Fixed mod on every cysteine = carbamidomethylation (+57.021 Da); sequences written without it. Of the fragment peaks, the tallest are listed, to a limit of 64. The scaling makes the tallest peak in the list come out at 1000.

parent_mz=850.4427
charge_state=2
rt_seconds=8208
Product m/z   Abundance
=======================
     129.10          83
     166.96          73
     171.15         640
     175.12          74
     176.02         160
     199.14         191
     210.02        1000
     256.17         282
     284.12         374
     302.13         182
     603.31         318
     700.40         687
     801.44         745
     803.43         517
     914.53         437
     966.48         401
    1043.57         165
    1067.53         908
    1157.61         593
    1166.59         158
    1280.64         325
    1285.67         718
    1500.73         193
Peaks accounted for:
y(1)+	175.12
y(6)+	700.40
y(7)+	801.44
y(8)+	914.53
y(9)+	1043.57
y(10)+	1157.61
y(12)+	1285.67
b(3)+	302.13
b(3)-H2O+	284.12
Candidate sequences: {"ATELGANEITPIVSER": "99%"}
Theoretical neutral mass: 1698.8788 Da; Matched intensity: 43%; Cleavages seen: 8 of 15; Protein match: Ribosomal RNA small subunit methyltransferase E (rsmE, Q88D43); Protein's organism: Pseudomonas putida; Precursor neutral mass: 1698.871 Da; Residues the ladder does not order: A1-E3, G5-A6, P11-E15

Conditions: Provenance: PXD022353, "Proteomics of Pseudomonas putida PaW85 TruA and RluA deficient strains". The biological material was derived from Pseudomonas putida KT2440. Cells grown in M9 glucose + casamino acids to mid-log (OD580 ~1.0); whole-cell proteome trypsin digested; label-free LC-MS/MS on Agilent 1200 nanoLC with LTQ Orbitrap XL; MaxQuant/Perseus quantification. The sample: strain: PaW85 (KT2440 isogenic); material: whole cells; genotype: rluA deletion; medium: M9 glucose + casamino acids; time: mid-log phase. The digesting enzyme was trypsin. Source instrument: LTQ Orbitrap XL.